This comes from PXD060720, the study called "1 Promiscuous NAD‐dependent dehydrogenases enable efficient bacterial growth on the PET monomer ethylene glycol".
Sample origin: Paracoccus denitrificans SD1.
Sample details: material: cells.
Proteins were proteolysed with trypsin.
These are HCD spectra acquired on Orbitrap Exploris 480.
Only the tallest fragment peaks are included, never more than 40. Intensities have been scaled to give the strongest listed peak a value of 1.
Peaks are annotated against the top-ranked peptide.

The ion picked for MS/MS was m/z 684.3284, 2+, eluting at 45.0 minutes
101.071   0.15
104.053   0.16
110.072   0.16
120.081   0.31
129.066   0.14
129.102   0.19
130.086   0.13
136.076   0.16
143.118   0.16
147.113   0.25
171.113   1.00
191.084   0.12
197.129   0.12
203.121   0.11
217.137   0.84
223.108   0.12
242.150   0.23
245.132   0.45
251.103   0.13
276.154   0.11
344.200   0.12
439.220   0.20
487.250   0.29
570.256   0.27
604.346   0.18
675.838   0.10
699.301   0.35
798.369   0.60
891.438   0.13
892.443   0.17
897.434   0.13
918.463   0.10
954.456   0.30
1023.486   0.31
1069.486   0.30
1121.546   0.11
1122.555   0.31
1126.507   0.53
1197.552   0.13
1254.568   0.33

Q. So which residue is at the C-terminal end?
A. Lysine, i.e. K.

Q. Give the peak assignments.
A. 147.11: y1 +K | 276.15: y2 +E | 439.22: y3 +Y | 570.26: y4 +M | 699.30: y5 +E | 798.37: y6 +V | 897.43: y7 +V | 954.46: y8 +G | 1069.49: y9 +D | 1126.51: y10 +G | 1197.55: y11 +A | 1254.57: y12 +G | 171.11: b2 +LG | 242.15: b3 +A | 129.10: y1-H2O | 130.09: y1-NH3 | 143.12: a2 | 101.07: int. GA-CO | 129.07: int. GA | 104.05: Imm-M | 136.08: Imm-Y

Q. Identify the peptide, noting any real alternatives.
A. LGAGDGVVEMYEK 0.99